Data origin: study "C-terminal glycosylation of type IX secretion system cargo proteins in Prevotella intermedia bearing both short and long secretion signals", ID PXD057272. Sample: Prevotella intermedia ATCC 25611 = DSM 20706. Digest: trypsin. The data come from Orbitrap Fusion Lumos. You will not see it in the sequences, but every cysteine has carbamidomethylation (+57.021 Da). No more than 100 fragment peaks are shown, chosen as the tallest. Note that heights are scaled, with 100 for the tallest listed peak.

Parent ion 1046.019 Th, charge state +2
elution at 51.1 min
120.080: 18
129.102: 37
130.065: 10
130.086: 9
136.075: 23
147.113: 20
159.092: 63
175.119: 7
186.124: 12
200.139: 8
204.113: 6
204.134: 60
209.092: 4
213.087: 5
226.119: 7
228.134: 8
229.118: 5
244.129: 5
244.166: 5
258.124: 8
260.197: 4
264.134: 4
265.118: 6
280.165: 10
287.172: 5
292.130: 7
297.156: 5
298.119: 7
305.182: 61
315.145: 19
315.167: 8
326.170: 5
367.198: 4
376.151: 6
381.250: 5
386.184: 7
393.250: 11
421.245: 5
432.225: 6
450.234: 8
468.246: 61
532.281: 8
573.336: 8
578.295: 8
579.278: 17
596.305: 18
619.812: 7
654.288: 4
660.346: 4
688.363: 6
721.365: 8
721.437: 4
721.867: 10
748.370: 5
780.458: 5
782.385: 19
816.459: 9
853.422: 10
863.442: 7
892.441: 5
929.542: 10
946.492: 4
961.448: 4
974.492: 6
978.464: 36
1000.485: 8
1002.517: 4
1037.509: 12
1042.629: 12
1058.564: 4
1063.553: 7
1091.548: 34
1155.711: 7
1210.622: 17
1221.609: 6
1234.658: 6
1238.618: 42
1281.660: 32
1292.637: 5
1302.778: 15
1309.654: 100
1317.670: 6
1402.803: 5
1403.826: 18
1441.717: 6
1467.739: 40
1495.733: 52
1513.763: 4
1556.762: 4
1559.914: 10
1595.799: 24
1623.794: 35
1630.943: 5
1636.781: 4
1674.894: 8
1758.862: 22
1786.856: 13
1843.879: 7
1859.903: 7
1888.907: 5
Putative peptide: [-18.0106]-EPVLNDGRDIFAWQYTGK
Estimated confidence: 70%
Precursor neutral mass: 2090.023 Da
Assigned peaks: 1309.654 (b12); 159.092 (imm. W); 305.182 (y3); 468.246 (y4); 204.134 (y2); 1495.733 (b13); 1238.618 (b11); 1467.739 (a13); 129.102 (y1-H2O); 978.464 (b9); 1623.794 (b14); 1091.548 (b10); 1281.660 (a12); 1595.799 (a14); 136.075 (imm. Y); 1758.862 (a15); 147.113 (y1); 315.145 (int. WQ); 782.385 (y6); 596.305 (y5); 120.080 (imm. F); 1210.622 (a11); 579.278 (y5-NH3); 1786.856 (b15); 1037.509 (precursor-NH3++); 186.124 (y2-H2O); 393.250 (a4); 853.422 (y7); 721.867 (y12++ M+1); 280.165 (a3); 130.086 (y1-NH3); 578.295 (y5-H2O); 228.134 (int. LN); 258.124 (int. AW); 450.234 (y4-H2O); 1000.485 (y8); 721.365 (y12++); 200.139 (int. LN-CO); 1063.553 (a10); 386.184 (int. AWQ); 619.812 (b11++); 292.130 (int. QY); 863.442 (b8); 1441.717 (y12); 265.118 (int. YT); 748.370 (b13++); 1292.637 (b12-NH3); 421.245 (b4); 287.172 (y3-H2O); 892.441 (y15++); 229.118 (int. DI); 264.134 (int. QY-CO); 209.092 (b2); 1556.762 (y13)